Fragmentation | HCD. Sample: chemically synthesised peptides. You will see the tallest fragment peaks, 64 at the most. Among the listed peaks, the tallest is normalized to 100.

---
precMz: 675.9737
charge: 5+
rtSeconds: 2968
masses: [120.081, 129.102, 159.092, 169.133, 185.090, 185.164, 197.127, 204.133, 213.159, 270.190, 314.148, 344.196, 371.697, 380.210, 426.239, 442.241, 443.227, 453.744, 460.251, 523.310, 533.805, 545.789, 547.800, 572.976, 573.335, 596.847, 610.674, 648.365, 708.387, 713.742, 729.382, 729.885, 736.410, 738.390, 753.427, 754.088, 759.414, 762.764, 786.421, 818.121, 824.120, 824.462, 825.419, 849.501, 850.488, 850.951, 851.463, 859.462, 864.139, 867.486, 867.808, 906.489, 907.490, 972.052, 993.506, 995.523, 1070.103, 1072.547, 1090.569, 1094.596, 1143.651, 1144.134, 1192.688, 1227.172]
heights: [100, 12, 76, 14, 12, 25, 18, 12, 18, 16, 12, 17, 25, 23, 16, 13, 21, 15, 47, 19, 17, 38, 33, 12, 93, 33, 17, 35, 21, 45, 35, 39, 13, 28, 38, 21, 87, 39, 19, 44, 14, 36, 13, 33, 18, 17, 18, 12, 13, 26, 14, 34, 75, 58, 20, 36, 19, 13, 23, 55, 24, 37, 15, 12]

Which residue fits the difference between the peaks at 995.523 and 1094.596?
Delta = 99.073; match: valine (V) (residue mass 99.068).

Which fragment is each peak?
120.081,F immonium
129.102,y1-H2O
159.092,W immonium
169.133,internal VP-CO
185.090,internal PS
197.127,internal VP
204.133,y2
270.190,b2
314.148,internal QQG
344.196,internal PVF
371.697,y6-NH3²⁺
380.210,y6²⁺
426.239,b7²⁺
442.241,y4-H2O
443.227,y4-NH3
453.744,y7²⁺
460.251,y4
545.789,y9²⁺
547.800,b10²⁺
572.976,b15³⁺
573.335,y5
610.674,b16³⁺
648.365,b17³⁺
708.387,y12-H2O²⁺
713.742,b19³⁺
736.410,internal PPKYHL
738.390,b6
759.414,y6
762.764,b20³⁺
824.120,b22³⁺
824.462,b22³⁺ M+1
851.463,b7
906.489,y7
972.052,b17²⁺
993.506,y8
995.523,b9
1070.103,b19²⁺
1072.547,y9-H2O
1090.569,y9
1094.596,b10
1143.651,b20²⁺
1227.172,b22-NH3²⁺

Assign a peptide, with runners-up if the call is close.
  LRPQQDLSGVPPKYHLLPVFPSFWIQQGK	0.99

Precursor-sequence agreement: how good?
The calculated value is m/z 675.9731, and the resulting error is +0.9 ppm.